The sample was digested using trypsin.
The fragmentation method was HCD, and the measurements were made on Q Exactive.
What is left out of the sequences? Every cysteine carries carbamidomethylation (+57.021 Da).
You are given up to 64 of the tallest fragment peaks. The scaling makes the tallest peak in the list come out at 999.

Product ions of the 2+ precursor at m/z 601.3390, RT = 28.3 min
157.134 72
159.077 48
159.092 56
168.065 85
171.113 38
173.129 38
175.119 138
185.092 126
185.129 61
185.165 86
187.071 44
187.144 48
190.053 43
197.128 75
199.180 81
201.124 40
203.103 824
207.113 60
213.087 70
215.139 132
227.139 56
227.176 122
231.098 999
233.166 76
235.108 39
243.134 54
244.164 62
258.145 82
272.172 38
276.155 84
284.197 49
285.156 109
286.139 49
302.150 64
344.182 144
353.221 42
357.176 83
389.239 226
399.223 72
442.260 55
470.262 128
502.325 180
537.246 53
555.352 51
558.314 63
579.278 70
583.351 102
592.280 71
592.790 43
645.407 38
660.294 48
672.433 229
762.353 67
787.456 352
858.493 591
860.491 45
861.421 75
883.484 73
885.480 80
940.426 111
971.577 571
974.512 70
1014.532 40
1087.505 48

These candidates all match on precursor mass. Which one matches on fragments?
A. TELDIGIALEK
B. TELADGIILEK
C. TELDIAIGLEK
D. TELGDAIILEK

B

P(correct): 0.99
Interpreted peaks:
231.098 b2
203.103 a2
858.493 y8
971.577 y9
787.456 y7
672.433 y6
389.239 y3
502.325 y4
344.182 b3
215.139 internal EL-CO
227.176 internal II
276.155 y2
357.176 internal LADG
258.145 y2-H2O
199.180 internal II-CO
399.223 internal DGII
157.134 internal LA-CO
213.087 b2-H2O
185.129 internal LA
243.134 internal EL
286.139 internal DGI
284.197 internal GII
159.077 internal AD-CO
187.071 internal AD
171.113 internal GI